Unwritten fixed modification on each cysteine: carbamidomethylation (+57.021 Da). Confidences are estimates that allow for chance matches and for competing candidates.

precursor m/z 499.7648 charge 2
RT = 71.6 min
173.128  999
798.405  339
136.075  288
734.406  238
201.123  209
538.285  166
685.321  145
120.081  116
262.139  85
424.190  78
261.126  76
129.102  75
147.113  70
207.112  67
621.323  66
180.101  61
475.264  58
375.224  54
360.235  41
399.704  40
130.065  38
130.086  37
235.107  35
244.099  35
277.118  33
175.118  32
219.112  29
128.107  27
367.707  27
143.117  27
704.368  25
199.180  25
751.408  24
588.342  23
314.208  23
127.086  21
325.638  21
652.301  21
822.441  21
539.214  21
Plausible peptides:
1. SIIM(+15.99)YLDK | almost certain
Modified residues: oxidation on M4; Theoretical neutral mass: 997.5154 Da; Mass error: -0.4 ppm; Cleavages seen: 6 of 7; Protein match: phosphoglycerate mutase (2,3-diphosphoglycerate-dependent) (AXG93_4170s1030, A0A176VMV5); Protein positions: 279-286; Taxon: Marchantia polymorpha
Ions assigned: y1 +K = 147.113, y2 +D = 262.139, y3 +L = 375.224, y4 +Y = 538.285, y5 +M(+15.99) = 685.321, y6 +I = 798.405, y6^2 = 399.704, b2 +SI = 201.123, b3 +I = 314.208, y1-H2O = 129.102, y1-NH3 = 130.086, y5-CH4SO = 621.323, y6-CH4SO = 734.406, y6-CH4SO^2 = 367.707, a2 = 173.128, int(IM(+15.99)) = 261.126, int(IM(+15.99)Y) = 424.190, int(M(+15.99)YLD) = 539.214, Y immonium = 136.075

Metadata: This sample is of Marchantia polymorpha origin. Sample details: run type: fraction series; material: thallus with rhizoids; pooled conditions: Tak-1, Tak-2, Mpfer-1, Mpmri-1; extract: strong cation exchange fractionation; fraction: SCX fraction 8. The digest was prepared with trypsin. Fragmentation was carried out by HCD, with Q Exactive Plus as the instrument.